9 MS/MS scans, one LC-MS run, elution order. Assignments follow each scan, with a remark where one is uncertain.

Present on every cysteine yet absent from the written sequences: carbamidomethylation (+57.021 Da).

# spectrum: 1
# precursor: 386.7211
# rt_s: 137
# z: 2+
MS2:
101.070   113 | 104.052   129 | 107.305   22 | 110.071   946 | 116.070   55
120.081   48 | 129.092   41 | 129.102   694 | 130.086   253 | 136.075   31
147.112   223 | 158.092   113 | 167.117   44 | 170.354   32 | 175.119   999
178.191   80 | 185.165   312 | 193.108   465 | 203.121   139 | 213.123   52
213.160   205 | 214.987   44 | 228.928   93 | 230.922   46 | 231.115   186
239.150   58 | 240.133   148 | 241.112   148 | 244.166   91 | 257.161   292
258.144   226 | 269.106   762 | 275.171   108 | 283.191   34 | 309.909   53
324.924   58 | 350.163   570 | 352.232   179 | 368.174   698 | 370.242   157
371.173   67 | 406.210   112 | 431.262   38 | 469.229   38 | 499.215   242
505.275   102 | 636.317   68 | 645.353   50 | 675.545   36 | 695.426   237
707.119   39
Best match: unidentified
Observed mass: 771.428 Da

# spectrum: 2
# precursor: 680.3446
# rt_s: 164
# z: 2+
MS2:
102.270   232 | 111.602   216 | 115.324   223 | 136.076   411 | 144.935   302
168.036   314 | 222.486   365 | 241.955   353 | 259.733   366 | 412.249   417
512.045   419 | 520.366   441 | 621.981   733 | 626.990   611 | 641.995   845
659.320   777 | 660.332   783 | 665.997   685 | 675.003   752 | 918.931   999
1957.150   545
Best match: none found
Observed mass: 1358.675 Da

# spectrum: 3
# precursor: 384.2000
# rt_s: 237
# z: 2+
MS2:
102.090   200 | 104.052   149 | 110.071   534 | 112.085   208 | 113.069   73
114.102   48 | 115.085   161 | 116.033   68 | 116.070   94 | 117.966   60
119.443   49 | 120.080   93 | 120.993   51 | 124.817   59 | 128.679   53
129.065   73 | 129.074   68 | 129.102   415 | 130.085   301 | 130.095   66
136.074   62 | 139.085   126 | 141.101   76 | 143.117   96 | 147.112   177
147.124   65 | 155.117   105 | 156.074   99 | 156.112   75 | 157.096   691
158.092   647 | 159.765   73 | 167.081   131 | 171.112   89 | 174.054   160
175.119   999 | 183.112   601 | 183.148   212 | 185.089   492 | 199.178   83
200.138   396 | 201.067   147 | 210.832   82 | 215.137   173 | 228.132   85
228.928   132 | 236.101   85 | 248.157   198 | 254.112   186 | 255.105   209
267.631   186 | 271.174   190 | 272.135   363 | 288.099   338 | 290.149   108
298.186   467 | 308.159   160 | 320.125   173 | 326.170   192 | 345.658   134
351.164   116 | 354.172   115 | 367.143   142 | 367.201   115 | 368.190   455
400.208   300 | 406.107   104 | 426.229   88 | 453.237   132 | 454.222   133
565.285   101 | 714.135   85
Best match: no confident match
Observed mass: 766.385 Da

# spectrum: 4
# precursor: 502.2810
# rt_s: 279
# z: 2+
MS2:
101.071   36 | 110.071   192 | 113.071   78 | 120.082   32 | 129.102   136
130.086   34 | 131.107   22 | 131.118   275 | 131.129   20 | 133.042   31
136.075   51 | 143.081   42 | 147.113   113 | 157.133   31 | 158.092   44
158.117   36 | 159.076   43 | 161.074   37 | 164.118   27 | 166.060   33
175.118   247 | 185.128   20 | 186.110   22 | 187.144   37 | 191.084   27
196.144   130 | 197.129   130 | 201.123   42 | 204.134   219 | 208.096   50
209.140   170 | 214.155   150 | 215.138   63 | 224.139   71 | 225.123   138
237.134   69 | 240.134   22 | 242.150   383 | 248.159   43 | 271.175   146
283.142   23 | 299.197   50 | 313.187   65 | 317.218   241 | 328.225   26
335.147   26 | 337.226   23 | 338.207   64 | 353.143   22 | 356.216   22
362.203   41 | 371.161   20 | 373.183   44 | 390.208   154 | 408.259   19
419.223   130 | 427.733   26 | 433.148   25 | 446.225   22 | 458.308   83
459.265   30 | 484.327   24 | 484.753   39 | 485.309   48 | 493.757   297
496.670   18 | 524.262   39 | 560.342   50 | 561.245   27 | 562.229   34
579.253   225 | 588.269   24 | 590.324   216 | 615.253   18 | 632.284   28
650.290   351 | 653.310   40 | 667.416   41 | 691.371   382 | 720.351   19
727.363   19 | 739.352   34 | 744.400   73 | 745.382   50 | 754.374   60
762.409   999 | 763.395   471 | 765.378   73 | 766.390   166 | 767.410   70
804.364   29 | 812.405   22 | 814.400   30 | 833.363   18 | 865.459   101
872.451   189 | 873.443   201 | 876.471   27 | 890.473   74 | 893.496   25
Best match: LQATSISQR
Probability: 95%
Bond coverage: 6 of 8; Observed mass: 1002.547 Da
Peaks accounted for:
imm. Q: 101.071
y1-NH3: 158.092
y1: 175.118
internal SI: 201.123
a2: 214.155
b2-H2O: 224.139
b2-NH3: 225.123
b2: 242.150
b3: 313.187
y3-NH3: 373.183
y3: 390.208
y5: 590.324
y6: 691.371
y7-H2O: 744.400
y7-NH3: 745.382
y7: 762.409
b8-NH3: 812.405
y8-H2O: 872.451
y8-NH3: 873.443
y8: 890.473

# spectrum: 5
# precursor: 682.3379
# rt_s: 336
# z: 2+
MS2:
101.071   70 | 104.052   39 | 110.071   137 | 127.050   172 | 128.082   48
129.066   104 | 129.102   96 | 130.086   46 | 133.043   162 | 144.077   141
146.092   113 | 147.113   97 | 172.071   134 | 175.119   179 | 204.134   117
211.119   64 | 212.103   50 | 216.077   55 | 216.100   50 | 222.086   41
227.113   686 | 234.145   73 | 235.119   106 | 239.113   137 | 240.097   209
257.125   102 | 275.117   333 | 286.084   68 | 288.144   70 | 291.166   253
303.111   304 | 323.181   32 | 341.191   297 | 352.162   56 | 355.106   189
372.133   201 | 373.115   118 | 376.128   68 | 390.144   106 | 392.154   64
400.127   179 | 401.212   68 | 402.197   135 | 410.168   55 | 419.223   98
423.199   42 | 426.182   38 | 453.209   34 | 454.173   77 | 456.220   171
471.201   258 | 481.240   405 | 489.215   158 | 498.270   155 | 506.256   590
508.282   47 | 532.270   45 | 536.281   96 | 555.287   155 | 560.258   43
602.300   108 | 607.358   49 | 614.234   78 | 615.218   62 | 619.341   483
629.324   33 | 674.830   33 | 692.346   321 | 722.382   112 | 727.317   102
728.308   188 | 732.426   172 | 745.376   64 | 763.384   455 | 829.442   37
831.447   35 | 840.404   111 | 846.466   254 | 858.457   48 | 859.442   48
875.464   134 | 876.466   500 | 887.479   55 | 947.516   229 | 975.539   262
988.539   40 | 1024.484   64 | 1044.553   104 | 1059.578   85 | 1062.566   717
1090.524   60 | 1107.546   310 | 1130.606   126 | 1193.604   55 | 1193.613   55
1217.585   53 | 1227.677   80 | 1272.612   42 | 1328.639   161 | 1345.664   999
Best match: unknown
Observed mass: 1362.661 Da

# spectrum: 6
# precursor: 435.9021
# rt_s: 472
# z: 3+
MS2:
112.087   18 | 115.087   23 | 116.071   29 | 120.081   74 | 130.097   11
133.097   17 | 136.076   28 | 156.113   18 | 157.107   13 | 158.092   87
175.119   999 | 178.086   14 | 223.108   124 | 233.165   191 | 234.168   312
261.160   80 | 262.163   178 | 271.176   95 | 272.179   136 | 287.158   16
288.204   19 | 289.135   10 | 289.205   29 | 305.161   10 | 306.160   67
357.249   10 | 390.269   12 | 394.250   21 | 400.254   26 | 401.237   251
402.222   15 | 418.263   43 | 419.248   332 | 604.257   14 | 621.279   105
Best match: not identified
Observed mass: 1304.684 Da

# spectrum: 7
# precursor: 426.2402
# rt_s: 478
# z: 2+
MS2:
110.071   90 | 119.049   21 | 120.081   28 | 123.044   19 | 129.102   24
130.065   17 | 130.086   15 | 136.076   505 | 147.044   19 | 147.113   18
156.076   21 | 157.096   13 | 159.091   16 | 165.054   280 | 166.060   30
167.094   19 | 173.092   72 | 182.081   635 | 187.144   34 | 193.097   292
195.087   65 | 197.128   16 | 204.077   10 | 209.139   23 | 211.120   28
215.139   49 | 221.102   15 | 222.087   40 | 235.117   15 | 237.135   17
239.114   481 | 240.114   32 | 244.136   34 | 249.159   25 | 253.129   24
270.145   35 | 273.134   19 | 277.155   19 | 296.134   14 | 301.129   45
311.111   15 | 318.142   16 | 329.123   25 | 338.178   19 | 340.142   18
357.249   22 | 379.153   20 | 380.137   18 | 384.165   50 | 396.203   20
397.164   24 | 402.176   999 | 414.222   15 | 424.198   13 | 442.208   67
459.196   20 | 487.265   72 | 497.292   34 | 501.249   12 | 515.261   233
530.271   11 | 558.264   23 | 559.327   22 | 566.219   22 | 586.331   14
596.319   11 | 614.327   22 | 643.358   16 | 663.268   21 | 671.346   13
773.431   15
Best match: no confident match
Observed mass: 850.466 Da

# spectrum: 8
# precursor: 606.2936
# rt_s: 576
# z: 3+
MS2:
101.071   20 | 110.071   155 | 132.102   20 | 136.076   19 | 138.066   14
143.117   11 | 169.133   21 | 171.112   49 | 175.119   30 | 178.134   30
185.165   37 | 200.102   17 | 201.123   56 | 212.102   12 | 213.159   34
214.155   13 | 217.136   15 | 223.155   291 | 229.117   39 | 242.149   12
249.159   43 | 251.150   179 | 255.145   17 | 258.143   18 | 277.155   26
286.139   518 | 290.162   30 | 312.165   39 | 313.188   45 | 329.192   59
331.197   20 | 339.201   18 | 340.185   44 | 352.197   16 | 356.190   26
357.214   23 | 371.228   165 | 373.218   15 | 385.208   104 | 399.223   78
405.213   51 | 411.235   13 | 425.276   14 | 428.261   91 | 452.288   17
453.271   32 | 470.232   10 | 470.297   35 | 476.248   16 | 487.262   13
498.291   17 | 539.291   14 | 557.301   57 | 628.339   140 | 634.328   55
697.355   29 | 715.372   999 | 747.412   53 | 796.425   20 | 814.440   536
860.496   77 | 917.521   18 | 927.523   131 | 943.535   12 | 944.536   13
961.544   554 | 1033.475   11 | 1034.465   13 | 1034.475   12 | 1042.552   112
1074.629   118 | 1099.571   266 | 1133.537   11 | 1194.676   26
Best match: none found
Observed mass: 1815.859 Da

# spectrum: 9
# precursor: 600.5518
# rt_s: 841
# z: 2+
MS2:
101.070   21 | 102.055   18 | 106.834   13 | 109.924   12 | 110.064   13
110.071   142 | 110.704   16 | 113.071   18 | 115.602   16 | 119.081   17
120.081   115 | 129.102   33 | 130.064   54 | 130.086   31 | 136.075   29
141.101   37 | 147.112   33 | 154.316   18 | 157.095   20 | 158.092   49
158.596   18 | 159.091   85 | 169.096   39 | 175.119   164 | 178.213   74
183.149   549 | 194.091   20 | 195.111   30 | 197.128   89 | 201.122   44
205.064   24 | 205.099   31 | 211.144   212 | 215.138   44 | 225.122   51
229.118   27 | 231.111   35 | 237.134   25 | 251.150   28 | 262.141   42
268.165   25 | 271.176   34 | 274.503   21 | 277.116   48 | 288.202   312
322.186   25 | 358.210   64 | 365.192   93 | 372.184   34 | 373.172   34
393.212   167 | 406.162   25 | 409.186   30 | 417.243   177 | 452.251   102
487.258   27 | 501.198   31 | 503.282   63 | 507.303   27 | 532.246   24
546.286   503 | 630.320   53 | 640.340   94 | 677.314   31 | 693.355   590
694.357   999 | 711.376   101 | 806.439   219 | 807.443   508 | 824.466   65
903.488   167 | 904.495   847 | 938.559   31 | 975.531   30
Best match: none found
Observed mass: 1199.089 Da

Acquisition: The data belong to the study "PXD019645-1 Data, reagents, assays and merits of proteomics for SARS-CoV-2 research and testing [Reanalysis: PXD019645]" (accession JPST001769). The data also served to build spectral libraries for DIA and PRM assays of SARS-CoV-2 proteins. Digestion enzyme: trypsin. The data come from Orbitrap Fusion Lumos.